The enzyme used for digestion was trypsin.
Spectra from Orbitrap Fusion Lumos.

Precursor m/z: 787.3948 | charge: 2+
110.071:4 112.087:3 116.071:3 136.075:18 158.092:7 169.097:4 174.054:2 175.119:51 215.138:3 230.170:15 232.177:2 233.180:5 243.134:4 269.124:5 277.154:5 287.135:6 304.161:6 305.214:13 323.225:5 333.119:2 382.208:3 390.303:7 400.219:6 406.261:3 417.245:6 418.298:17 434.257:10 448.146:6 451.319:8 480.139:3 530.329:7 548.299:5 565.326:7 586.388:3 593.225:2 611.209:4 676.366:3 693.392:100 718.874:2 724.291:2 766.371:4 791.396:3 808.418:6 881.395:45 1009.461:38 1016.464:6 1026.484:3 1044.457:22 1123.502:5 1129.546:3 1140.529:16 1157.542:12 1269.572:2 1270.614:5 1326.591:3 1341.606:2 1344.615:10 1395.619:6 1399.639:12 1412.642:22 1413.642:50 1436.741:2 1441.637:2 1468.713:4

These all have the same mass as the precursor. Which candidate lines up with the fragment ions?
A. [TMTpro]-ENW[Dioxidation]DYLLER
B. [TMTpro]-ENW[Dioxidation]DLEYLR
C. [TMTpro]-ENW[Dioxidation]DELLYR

Choose A, [TMTpro]-ENW[Dioxidation]DYLLER. The counts of b and y ions that match are 14 for A, 10 for B and 10 for C.

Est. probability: 90%
Labelled peaks: 693.392 is y5 | 175.119 is y1 | 881.395 is b4 | 1009.461 is y7-NH3 | 1044.457 is b5 | 136.075 is imm(Y) | 1140.529 is y8 | 305.214 is whole tag | 1157.542 is b6 | 434.257 is b1 | 530.329 is y4 | 158.092 is y1-NH3 | 304.161 is y2 | 400.219 is y3-NH3 | 448.146 is internal NW[Dioxidation]D | 417.245 is y3 | 1016.464 is a5 | 287.135 is y2-NH3 | 808.418 is y6 | 548.299 is b2 | 1123.502 is y8-NH3 | 277.154 is internal YL | 243.134 is internal LE | 611.209 is internal NW[Dioxidation]DY | 766.371 is b3 | 406.261 is a1 | 215.138 is internal LE-CO | 1026.484 is y7 | 112.087 is imm(R-NH3) | 1129.546 is a6 | 676.366 is y5-NH3 | 791.396 is y6-NH3 | 333.119 is internal NW[Dioxidation]